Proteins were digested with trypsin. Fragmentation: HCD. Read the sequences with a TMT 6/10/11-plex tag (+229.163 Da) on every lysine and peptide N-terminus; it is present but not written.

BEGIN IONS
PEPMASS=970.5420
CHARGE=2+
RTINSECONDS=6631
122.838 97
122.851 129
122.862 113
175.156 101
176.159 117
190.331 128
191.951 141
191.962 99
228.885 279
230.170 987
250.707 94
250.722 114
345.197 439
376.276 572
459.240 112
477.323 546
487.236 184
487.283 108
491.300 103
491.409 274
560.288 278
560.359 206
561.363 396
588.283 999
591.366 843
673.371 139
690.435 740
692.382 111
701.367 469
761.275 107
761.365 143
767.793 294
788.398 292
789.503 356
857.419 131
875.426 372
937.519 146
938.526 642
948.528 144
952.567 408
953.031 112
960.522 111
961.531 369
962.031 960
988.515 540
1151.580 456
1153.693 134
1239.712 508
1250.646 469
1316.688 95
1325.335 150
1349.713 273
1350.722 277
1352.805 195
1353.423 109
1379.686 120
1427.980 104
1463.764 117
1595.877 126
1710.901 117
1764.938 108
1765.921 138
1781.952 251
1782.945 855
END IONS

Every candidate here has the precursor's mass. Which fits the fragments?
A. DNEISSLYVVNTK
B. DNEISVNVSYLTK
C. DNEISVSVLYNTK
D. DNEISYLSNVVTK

Pick A, DNEISSLYVVNTK. How many b and y ions does each candidate match? 20 for A, 11 for B, 13 for C and 13 for D.

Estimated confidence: very strong
Fragment ions: {"tag ion": 230.17, "b1": 345.20, "y1": 376.28, "b2": 459.24, "y2": 477.32, "a3": 560.29, "b3": 588.28, "y3": 591.37, "a4": 673.37, "y4": 690.44, "b4": 701.37, "b5": 788.40, "y5": 789.50, "b6-H2O": 857.42, "b6": 875.43, "y6": 952.57, "a7": 960.52, "prec-H2O++": 961.53, "prec-NH3++": 962.03, "b7": 988.52, "b8": 1151.58, "y9": 1239.71, "b9": 1250.65, "b10": 1349.71, "b10 13C": 1350.72, "y10": 1352.81, "b11": 1463.76, "y12": 1595.88}